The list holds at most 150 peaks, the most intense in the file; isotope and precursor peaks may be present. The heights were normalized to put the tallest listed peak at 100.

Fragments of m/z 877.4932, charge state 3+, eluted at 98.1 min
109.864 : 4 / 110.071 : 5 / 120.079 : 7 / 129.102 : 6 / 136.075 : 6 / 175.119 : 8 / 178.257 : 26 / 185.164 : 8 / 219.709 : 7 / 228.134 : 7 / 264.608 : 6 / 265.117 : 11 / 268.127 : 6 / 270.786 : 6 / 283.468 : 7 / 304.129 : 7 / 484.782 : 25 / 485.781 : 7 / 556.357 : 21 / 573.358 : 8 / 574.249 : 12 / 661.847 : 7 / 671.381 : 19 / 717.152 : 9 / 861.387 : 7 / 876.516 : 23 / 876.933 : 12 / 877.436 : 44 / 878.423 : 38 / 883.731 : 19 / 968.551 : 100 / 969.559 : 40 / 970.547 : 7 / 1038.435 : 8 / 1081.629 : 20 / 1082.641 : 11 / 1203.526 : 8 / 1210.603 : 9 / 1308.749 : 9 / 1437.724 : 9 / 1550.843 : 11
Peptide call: TYIKFLQNSNLGGIIPTVN[Deamidated]GKPVR
Confidence: highly likely, 90%
Order not shown by the fragments: T1-Y2, I3-L11, G12-I14, P16-V18, G20-V23
What each peak is:
968.551 y9+
969.559 y9+ isotope
484.782 y9++
556.357 y5+
1081.629 y10+
671.381 y6+
1082.641 y10+ isotope
265.117 b2+
1308.749 y13+
175.119 y1+
228.134 internal-NL
120.079 imm. F
661.847 b11++
136.075 imm. Y

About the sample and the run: The sample: organism: Saccharomyces cerevisiae. The proteins were cleaved with trypsin. MS2 fragmentation method: HCD.